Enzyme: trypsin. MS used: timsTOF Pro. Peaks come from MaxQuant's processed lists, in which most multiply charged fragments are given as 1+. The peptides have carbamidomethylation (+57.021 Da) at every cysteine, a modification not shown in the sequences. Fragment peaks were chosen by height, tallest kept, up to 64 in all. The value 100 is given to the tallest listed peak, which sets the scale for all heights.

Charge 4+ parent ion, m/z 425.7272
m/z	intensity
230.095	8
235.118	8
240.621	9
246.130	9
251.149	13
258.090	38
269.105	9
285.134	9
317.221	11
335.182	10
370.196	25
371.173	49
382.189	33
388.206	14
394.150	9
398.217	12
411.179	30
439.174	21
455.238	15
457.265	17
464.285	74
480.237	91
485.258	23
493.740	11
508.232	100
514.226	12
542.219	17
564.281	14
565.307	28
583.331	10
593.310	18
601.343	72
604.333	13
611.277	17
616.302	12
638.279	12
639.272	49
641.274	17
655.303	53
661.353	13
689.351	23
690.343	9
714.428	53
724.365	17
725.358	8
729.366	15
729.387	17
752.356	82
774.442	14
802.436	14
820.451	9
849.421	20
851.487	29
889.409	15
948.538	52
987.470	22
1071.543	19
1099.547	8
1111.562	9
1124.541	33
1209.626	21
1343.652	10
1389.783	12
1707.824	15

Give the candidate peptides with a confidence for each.
PCLHMLPHLHFGLK (confident, 99%)

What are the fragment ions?
317.221 -> y3+ +GLK, 464.285 -> y4+ +F, 601.343 -> y5+ +H, 714.428 -> y6+ +L, 851.487 -> y7+ +H, 948.538 -> y8+ +P, 258.090 -> b2+ +PC, 371.173 -> b3+ +L, 508.232 -> b4+ +H, 639.272 -> b5+ +M, 752.356 -> b6+ +L, 493.740 -> b8++ +PH, 1099.547 -> b9+ +L, 230.095 -> a2+, 480.237 -> a4+, 611.277 -> a5+, 724.365 -> a6+, 235.118 -> int PH, 251.149 -> int LH, 269.105 -> int HM, 285.134 -> int HF, 382.189 -> int LHM, 388.206 -> int HLH, 398.217 -> int LHF, 411.179 -> int CLH, 455.238 -> int LHFG, 485.258 -> int PHLH, 542.219 -> int CLHM, 689.351 -> int PHLHFG